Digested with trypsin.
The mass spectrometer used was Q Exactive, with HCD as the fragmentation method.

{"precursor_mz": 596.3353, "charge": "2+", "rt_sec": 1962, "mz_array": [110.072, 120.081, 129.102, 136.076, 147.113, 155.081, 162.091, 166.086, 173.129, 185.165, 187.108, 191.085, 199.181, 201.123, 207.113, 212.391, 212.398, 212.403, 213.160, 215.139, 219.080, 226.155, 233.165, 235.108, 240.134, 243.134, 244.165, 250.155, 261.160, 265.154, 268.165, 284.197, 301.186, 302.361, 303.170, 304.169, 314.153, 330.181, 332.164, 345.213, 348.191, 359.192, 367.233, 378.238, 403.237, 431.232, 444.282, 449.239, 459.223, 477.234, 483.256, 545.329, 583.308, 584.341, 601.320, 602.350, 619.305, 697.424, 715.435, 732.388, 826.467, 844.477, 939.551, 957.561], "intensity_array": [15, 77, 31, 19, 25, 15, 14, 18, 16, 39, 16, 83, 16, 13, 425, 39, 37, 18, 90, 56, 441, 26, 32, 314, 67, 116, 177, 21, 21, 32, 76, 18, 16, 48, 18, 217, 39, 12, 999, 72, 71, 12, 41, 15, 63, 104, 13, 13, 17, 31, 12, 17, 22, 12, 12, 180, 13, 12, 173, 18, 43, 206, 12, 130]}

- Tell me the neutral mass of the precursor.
  That works out to 1190.656 Da: (m/z − 1.00728) × 2.

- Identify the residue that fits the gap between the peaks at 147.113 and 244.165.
  Delta = 97.052; match: proline (P) (residue mass 97.053).

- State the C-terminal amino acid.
  K, lysine.

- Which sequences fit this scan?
  SFIELGTVTPK [99%]

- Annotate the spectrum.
  y1: 147.113
y2: 244.165
y3: 345.213
y4: 444.282
y5: 545.329
y6: 602.350
y7: 715.435
y8: 844.477
y9: 957.561
b2: 235.108
b3: 348.191
b4: 477.234
y1-H2O: 129.102
y2-H2O: 226.155
y6-H2O: 584.341
y7-H2O: 697.424
y8-H2O: 826.467
y9-H2O: 939.551
b3-H2O: 330.181
b4-H2O: 459.223
a2: 207.113
a4: 449.239
int GTVT: 359.192
imm(F): 120.081

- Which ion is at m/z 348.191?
  The annotation at m/z 348.191 is b3, which stands for the first 3 residues (SFI), charge 1+.